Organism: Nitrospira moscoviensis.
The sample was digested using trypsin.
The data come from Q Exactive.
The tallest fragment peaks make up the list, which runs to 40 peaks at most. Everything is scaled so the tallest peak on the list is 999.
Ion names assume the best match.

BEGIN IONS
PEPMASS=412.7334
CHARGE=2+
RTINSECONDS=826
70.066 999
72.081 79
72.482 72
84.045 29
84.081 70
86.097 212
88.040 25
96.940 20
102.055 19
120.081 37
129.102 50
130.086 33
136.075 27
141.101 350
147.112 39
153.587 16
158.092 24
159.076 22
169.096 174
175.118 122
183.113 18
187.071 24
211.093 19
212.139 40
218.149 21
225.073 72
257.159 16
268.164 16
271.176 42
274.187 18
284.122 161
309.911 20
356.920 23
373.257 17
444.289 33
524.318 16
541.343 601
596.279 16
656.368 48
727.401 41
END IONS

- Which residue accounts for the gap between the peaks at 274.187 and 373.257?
  The distance between the peaks is 99.070, which fits the residue mass of valine (V), 99.068.

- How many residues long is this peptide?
  The peptide has 8 residues.

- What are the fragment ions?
  175.118: y1 | 274.187: y2 | 373.257: y3 | 444.289: y4 | 541.343: y5 | 271.176: y5(2+) | 656.368: y6 | 727.401: y7 | 169.096: b2 | 284.122: b3 | 158.092: y1-17 | 257.159: y2-17 | 524.318: y5-17 | 141.101: a2 | 159.076: int AD-28 | 187.071: int AD | 268.164: int PAV | 70.066: imm. P | 72.081: imm. V | 88.040: imm. D

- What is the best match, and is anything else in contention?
  PADPAVVR
Estimated confidence: 0.99

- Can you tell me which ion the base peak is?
  That's imm. P at m/z 70.066, in other words the immonium ion of proline.

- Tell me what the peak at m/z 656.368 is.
  m/z 656.368, ion y6, the last 6 residues (DPAVVR), charge 1+.